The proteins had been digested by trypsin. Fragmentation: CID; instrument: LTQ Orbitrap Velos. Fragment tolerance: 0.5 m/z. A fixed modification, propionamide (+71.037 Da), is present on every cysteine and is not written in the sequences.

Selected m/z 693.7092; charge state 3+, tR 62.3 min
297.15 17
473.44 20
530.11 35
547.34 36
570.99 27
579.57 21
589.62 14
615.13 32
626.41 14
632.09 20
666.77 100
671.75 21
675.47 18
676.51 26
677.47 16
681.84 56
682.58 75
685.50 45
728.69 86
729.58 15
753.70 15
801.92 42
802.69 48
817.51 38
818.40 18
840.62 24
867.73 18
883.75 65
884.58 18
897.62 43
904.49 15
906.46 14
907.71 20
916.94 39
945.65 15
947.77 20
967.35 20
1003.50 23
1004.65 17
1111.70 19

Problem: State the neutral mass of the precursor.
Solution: It comes to 2078.106 Da, via (m/z − 1.00728) × 3.

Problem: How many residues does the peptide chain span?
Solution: The peptide has 18 residues.

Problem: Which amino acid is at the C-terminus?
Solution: Lysine, symbol K.

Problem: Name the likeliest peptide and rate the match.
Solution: QGQYM[+15.9949]NLAVLKDDLTLIK
Est. probability: 0.99

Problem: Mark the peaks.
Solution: {"817.51": "y7", "945.65": "y8", "473.44": "y8 2+", "530.11": "y9 2+", "579.57": "y10 2+", "615.13": "y11 2+", "671.75": "y12 2+", "728.69": "y13 2+", "801.92": "y14 2+", "883.75": "y15 2+", "589.62": "y15 3+", "947.77": "y16 2+", "297.15": "b3-NH3", "904.49": "b8-H2O", "1003.50": "b9-H2O", "632.09": "b11 2+ or y16 3+", "967.35": "b17 2+ or y17-H2O 2+", "818.40": "y7 isotope", "1004.65": "b9-H2O isotope"}

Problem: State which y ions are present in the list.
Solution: y7, y8, y9, y10, y11, y12, y13, y14, y15 and y16.